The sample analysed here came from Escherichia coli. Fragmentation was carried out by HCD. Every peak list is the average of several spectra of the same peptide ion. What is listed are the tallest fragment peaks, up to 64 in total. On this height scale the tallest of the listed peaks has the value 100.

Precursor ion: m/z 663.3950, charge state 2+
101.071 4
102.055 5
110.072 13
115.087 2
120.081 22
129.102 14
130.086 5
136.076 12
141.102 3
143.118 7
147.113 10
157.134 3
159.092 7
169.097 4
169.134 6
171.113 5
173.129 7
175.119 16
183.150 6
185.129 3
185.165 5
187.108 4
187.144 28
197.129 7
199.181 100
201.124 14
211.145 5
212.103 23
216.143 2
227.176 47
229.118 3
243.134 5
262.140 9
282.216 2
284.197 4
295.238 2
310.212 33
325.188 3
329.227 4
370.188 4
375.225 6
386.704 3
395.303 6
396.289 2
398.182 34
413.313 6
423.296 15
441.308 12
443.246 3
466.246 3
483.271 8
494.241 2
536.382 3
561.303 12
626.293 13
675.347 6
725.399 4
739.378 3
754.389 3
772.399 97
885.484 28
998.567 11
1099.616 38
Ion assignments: y1-H2O (129.102), y1-NH3 (130.086), y1 (147.113), immonium W (159.092), LP-CO internal (183.150), a2 (199.181), ID-CO internal (201.124), LP internal (211.145), PN internal (212.103), b2 (227.176), ID internal (229.118), y2 (262.140), b3-H2O (310.212), LPN internal (325.188), y3 (375.225), y6 2+ (386.704), PNW internal (398.182), a4 (413.313), b4-H2O (423.296), b4 (441.308), y7 2+ (443.246), b5-H2O (536.382), y4 (561.303), PNWID internal (626.293), y5 (675.347), y6-H2O (754.389), y6 (772.399), y7 (885.484), y8 (998.567), y9 (1099.616)
Candidates: {"LITLLPNWIDK": "high"}
Elemental formula: C64H104N14O16
Backbone bonds with an ion: 9 of 10
Taxon: Escherichia coli
Order not fixed by the main ion series: none